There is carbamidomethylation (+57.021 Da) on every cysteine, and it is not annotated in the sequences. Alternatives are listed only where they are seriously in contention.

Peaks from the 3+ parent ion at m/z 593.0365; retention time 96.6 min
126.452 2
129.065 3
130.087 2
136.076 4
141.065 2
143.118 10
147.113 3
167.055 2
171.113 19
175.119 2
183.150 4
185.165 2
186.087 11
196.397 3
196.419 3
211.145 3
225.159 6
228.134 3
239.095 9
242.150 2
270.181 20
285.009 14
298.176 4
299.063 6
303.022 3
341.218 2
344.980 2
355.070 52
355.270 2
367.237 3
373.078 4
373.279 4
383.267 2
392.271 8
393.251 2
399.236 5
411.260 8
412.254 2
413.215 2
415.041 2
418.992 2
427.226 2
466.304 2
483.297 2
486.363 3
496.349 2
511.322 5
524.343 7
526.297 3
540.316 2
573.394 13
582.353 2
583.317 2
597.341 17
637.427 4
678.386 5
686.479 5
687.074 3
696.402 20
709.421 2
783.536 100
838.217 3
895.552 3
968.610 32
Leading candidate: VAVLGAAGGIGQPLSLLLK
Estimated confidence: 99%
Modified residues: none
Formula: C82H145N21O22
Precursor error: +0.2 ppm
Bond coverage: 13 of 18
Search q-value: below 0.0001
Measured neutral mass: 1776.088 Da
Order taken from the database: V1-A2, G5-A6, G11-Q12
Annotated peaks:
129.065: internal-GA
130.087: y1-NH3
143.118: a2
147.113: y1
171.113: b2
183.150: internal-PL-CO
186.087: internal-GQ
211.145: internal-PL
228.134: internal-GGI
242.150: internal-LGA
270.181: b3
298.176: internal-PLS
341.218: internal-AVLG
355.270: y3-H2O
373.279: y3
383.267: b4
392.271: y7^2
411.260: internal-PLSL
486.363: y4
511.322: b6
524.343: internal-PLSLL
573.394: y5
582.353: b7
637.427: internal-PLSLLL
678.386: b9-H2O
686.479: y6
696.402: b9
783.536: y7
968.610: y9

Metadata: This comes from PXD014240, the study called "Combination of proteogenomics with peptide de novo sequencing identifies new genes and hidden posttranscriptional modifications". The analysed material came from Sordaria macrospora. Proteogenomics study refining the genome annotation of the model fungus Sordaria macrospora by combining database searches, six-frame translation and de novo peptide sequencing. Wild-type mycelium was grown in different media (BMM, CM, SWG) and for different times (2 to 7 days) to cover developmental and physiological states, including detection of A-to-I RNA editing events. Recorded for this sample: strain: R19027 (wild type); genotype: wild type; genome: PRJNA391581; material: mycelium; time: 7 days; medium: BMM liquid medium; method: trypsin digestion, pH 8. Digestion protease: trypsin.